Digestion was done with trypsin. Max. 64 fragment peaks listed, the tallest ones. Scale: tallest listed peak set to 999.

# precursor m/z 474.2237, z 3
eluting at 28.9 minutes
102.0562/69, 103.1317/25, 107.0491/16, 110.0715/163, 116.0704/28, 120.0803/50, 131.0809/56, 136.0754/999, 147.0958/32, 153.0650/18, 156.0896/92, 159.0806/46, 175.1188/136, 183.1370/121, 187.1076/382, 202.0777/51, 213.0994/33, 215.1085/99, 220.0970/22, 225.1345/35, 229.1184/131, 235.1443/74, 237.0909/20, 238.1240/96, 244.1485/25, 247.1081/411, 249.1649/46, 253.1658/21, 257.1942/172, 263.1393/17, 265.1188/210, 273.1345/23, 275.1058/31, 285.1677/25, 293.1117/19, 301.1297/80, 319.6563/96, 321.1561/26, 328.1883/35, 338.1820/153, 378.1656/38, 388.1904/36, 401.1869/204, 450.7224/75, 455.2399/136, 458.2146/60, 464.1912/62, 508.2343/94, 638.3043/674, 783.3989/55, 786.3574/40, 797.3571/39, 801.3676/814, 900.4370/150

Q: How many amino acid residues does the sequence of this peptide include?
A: 10 amino acid residues.

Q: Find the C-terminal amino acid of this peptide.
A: Arginine, R.

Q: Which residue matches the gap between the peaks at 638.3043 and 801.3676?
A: The residue matching the gap of 163.0633 is tyrosine (Y), residue mass 163.0633.

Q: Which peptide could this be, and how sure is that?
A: EYLDVYYHYR
P(correct): 0.99

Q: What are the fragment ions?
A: 175.1188 y1+, 338.1820 y2+, 238.1240 y3++, 638.3043 y4+, 319.6563 y4++, 801.3676 y5+, 401.1869 y5++, 900.4370 y6+, 450.7224 y6++, 508.2343 y7++, 293.1117 b2+, 321.1561 y2-NH3+, 458.2146 y3-NH3+, 275.1058 b2-H2O+, 388.1904 b3-H2O+, 102.0562 a1+, 265.1188 a2+, 229.1184 internal LD, 235.1443 internal VY-CO, 263.1393 internal VY, 273.1345 internal YH-CO, 301.1297 internal YH, 328.1883 internal LDV, 378.1656 internal DVY, 464.1912 internal YYH, 110.0715 imm(H), 136.0754 imm(Y)

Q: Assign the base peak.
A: The ion imm(Y) gives the peak at m/z 136.0754; it corresponds to the immonium ion of tyrosine.

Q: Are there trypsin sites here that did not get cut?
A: Count: 0.